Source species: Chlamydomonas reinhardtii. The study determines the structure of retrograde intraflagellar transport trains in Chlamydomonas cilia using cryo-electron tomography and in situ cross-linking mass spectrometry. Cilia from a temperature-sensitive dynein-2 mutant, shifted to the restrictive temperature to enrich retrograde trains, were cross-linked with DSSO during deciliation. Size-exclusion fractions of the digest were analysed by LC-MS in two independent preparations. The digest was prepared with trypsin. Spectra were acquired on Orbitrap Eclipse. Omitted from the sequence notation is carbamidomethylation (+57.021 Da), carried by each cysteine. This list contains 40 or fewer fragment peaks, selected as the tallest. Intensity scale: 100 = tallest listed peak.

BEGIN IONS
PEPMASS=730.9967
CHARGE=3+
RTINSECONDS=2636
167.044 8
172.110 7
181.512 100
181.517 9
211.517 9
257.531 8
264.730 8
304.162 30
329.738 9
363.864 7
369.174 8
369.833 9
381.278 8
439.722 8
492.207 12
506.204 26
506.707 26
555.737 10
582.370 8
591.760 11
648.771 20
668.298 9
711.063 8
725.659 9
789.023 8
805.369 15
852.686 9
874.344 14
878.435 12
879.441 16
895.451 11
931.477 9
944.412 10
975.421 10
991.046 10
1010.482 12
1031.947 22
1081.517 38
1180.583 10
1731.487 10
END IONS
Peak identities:
304.16,y2
895.45,y7
1010.48,y8
1081.52,y9
1180.58,y10
1031.95,y17^2
874.34,b7
506.20,b8^2
555.74,b9^2
648.77,b11^2
805.37,b14^2
944.41,b16^2
506.71,b8^2 isotope
Peptide candidates: {"KNDEEEEHVADSLLYDER": "strong, 90%"}
PTMs: none
Chemical formula: C91H139N25O38
Calculated mass: 2189.9713 Da
Precursor mass error: -1.4 ppm
Matched intensity: 42%
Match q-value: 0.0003
Protein: Uncharacterized protein (CHLRE_08g379000v5, A8IZ90)
Position in protein: 49-66
Protein's organism: Chlamydomonas reinhardtii
Observed mass: 2189.968 Da
Order taken from the database: N2-E7, S12-L14, Y15-D16, E17-R18